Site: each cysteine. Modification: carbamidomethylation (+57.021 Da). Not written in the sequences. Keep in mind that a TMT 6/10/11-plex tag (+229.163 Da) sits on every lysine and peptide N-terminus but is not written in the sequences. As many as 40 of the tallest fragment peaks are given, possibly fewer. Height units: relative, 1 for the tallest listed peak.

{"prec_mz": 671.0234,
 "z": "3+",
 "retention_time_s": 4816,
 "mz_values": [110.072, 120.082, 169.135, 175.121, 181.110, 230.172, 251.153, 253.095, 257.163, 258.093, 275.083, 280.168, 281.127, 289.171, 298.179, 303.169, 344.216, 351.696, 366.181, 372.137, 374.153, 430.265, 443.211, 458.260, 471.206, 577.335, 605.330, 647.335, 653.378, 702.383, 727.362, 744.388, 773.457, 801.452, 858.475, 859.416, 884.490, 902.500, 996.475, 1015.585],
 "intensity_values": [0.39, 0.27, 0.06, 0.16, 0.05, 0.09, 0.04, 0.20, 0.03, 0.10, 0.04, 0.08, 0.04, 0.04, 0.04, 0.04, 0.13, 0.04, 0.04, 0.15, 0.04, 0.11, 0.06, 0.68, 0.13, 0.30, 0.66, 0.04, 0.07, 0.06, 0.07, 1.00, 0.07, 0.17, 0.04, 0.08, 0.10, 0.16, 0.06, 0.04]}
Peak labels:
mz,ion
744.388,y6
458.260,b2
605.330,b3
110.072,imm(H)
577.335,a3
120.082,imm(F)
253.095,internal HD
801.452,b5
902.500,b6
175.121,y1
372.137,internal PCN
344.216,b1
471.206,internal PCNV
430.265,a2
258.093,internal PC
884.490,b6-H2O
230.172,intact tag
280.168,internal PVT-H2O
859.416,y7
773.457,a5
727.362,y6-NH3
702.383,b4
996.475,y8
275.083,internal CN
298.179,internal PVT
251.153,internal LH
1015.585,b7
647.335,y5
366.181,internal LHD
374.153,internal CNV
257.163,y2-NH3
Rank 1: NNFPVTLHDPCNVVR (very high, 99%)
Mods: only the fixed ones | Elemental formula: C85[13C]4H140N25[15N]O25S | Calculated mass: 2010.0308 Da | Error: +8.7 ppm | Backbone bonds with an ion: 11 of 14 | Protein: 4Fe-4S ferredoxin (Dhaf_0249, B8G0P8) | Species: Desulfitobacterium hafniense

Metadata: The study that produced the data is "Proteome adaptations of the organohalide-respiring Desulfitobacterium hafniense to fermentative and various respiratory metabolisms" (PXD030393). The sample analysed here came from Desulfitobacterium hafniense DCB-2. Recorded for this sample: strain: DCB-2; material: cells; extract: OFF-Gel peptide fraction; fraction: 09. Cleavage enzyme: trypsin. Which instrument and fragmentation? Orbitrap Fusion Lumos and HCD.